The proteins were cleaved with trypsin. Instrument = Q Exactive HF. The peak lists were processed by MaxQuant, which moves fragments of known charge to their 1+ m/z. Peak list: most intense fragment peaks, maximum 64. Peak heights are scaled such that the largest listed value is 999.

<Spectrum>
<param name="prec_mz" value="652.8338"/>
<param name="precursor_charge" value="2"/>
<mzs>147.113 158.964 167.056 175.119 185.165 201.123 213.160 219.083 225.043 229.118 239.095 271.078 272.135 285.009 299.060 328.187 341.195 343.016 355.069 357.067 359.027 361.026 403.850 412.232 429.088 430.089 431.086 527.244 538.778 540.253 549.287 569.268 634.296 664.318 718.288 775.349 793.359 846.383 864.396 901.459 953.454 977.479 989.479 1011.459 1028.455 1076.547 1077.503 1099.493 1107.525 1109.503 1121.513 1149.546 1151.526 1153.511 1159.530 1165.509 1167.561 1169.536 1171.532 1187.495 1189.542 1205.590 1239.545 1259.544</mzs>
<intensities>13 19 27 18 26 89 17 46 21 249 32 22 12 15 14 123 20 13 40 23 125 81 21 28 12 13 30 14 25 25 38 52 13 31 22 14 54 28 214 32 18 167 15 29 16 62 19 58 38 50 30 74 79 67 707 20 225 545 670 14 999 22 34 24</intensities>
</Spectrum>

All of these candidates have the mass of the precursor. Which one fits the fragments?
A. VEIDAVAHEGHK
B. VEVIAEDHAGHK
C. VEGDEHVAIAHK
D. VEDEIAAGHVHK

B fits best. Per candidate, the matched b and y ions number 6 for A, 13 for B, 5 for C and 5 for D.

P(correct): 0.99
Annotation: 229.118 (b2); 864.396 (y8); 977.479 (y9); 328.187 (b3); 201.123 (a2); 1076.547 (y10); 793.359 (y7); 549.287 (y5); 664.318 (y6); 846.383 (y8-H2O); 412.232 (y4); 538.778 (y10++); 1205.590 (y11); 341.195 (y3); 775.349 (y7-H2O); 147.113 (y1)